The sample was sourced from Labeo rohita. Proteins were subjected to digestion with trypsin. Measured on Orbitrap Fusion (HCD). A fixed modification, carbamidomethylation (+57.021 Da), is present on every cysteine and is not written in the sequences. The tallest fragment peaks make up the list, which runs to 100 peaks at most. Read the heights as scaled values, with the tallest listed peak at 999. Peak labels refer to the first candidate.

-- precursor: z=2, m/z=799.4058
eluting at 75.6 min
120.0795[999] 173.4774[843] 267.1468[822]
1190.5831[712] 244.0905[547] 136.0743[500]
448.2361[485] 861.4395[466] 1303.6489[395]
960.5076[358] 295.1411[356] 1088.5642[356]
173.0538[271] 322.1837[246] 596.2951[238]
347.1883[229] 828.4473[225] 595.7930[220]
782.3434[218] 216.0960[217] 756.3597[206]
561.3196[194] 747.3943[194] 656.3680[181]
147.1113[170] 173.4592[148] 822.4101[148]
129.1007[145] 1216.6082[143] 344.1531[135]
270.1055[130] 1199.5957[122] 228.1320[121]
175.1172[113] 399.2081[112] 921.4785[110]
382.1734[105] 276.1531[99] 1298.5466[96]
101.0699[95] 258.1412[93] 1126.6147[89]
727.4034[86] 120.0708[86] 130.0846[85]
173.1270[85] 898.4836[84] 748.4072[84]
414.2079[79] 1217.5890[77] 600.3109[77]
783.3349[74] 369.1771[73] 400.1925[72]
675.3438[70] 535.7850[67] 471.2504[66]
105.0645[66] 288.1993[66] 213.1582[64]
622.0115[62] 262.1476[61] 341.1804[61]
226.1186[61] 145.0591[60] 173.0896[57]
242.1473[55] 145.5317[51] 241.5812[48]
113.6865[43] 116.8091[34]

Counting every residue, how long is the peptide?
The peptide is 13 residues long.

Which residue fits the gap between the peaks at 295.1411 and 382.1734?
The gap amounts to 87.0323; the matching residue is serine (S) at residue mass 87.0320.

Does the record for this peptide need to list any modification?
No modification to report.

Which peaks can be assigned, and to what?
147.1113 -> y1 +K | 276.1531 -> y2 +E | 347.1883 -> y3 +A | 448.2361 -> y4 +T | 561.3196 -> y5 +I | 747.3943 -> y6 +W | 861.4395 -> y7 +N | 960.5076 -> y8 +V | 1088.5642 -> y9 +Q | 1303.6489 -> y11 +SQ | 295.1411 -> b2 +FF | 382.1734 -> b3 +S | 129.1007 -> y1-H2O | 130.0846 -> y1-NH3 | 258.1412 -> y2-H2O | 535.7850 -> y9-H2O++ | 1199.5957 -> y10-NH3 | 267.1468 -> a2 | 173.0896 -> internal TA | 216.0960 -> internal SQ | 228.1320 -> internal QV | 344.1531 -> internal SQQ | 400.1925 -> internal VNW | 414.2079 -> internal NWI | 101.0699 -> imm(Q) | 120.0795 -> imm(F)

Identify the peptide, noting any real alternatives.
1) FFSQQVNWITAEK (99%)

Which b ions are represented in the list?
b2 and b3.